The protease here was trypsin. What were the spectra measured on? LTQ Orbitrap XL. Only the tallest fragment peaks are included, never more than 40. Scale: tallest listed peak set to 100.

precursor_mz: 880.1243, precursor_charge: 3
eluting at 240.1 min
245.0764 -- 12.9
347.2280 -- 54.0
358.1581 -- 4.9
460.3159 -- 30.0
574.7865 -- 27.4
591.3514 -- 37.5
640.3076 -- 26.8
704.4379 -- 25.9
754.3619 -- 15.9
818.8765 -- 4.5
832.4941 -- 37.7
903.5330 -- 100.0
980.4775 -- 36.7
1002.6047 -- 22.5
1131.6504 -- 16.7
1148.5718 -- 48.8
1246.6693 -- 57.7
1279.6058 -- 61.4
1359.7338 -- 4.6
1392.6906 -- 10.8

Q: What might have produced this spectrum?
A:
1. LTQANLHSDPAMIDEVAQLMITVK | high

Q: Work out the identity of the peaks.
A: y3 347.2280, y4 460.3159, y5 591.3514, y6 704.4379, y7 832.4941, y8 903.5330, y9 1002.6047, y10 1131.6504, y11 1246.6693, b9 980.4775, b11 1148.5718, b11^2 574.7865, b12 1279.6058, b12^2 640.3076, b13 1392.6906, b14^2 754.3619, b15^2 818.8765, internal DE 245.0764, internal IDE 358.1581

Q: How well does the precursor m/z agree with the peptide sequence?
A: Calculation gives m/z 880.1241, hence an error of +0.2 ppm.